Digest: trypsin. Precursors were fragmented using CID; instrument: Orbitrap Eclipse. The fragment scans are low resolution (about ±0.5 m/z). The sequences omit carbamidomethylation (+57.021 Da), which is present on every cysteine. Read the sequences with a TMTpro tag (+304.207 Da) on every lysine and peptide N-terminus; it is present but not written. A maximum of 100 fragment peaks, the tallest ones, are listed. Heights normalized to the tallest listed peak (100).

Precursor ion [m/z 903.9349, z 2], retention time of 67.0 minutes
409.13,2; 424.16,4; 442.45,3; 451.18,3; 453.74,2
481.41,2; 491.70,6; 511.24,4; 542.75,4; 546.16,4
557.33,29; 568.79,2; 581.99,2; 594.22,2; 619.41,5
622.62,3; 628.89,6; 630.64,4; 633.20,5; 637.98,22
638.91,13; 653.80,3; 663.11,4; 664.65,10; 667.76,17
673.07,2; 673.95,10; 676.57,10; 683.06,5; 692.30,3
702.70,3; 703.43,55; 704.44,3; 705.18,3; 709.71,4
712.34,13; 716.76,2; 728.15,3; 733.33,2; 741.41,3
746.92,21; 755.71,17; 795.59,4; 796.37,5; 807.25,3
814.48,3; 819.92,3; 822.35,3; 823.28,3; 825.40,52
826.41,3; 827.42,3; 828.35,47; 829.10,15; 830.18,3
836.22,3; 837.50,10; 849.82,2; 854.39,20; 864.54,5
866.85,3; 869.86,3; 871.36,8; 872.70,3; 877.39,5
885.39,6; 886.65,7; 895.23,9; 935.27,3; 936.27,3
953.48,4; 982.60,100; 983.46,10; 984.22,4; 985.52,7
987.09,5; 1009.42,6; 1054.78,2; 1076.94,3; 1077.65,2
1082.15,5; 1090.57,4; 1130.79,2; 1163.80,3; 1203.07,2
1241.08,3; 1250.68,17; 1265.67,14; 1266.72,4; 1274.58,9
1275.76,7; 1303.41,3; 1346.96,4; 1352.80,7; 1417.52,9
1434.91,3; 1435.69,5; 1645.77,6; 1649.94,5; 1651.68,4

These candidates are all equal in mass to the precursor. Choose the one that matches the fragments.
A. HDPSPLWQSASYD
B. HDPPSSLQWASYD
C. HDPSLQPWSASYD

C
The number of matched b and y ions is 11 for A, 8 for B and 17 for C.

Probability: 99%
Annotation: 982.60 [b6+] | 703.43 [b10-H2O++] | 825.40 [y7+] | 828.35 [b12-H2O++] | 557.33 [b2+] | 746.92 [b11-H2O++] | 854.39 [b5+] | 1250.68 [y11+] | 1265.67 [b8+] | 712.34 [b10++] | 983.46 [b6+ iso1] | 837.50 [b12++ or b5-NH3+] | 895.23 [p-H2O++] | 1352.80 [b9+] | 953.48 [y8+] | 1266.72 [b8+ iso1] | 442.45 [b1+] | 826.41 [y7+ iso1] | 741.41 [b4+]